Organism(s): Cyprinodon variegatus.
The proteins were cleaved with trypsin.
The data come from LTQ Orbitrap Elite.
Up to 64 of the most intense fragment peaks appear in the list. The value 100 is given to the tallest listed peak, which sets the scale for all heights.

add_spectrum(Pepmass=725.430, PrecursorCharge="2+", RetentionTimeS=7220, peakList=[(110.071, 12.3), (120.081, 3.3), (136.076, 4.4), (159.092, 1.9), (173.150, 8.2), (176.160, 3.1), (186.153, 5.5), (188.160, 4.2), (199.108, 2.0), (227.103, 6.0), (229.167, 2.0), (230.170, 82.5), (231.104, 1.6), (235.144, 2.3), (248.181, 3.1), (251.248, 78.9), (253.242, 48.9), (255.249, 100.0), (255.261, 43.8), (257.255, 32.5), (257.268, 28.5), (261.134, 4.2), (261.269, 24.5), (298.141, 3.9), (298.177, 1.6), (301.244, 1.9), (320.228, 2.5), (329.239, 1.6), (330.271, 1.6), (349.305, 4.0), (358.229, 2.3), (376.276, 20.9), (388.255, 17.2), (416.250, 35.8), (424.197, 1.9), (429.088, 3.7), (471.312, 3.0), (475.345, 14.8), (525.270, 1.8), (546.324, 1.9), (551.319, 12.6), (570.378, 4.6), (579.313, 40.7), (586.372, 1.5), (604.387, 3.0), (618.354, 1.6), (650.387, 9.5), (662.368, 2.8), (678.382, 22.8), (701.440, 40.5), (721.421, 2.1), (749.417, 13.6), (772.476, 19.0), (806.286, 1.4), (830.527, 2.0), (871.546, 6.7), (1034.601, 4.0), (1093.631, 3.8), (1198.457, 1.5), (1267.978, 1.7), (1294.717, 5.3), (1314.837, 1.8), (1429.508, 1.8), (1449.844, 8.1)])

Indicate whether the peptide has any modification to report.
The answer is yes: a TMT 6/10/11-plex tag on the N-terminus and a TMT 6/10/11-plex tag on K8.

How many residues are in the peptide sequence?
Number of residues: 8.

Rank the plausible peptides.
[TMT6plex]-WYVAPEVK[TMT6plex]
ID confidence: 99%

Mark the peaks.
y1 = 376.276, y2 = 475.345, y3 = 604.387, y4 = 701.440, y5 = 772.476, y6 = 871.546, y7 = 1034.601, b1 = 416.250, b2 = 579.313, b3 = 678.382, b4 = 749.417, y3-H2O = 586.372, a1 = 388.255, a2 = 551.319, a3 = 650.387, a4 = 721.421, p = 1449.844, internal APE = 298.141, immonium Y = 136.076, immonium W = 159.092, tag ion = 230.170

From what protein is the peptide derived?
Uncharacterized protein (A0A3Q2CF87), residues 147 to 154.

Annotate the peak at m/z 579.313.
Peak m/z 579.313 -> b2: the first 2 residues (WY), charge 1+.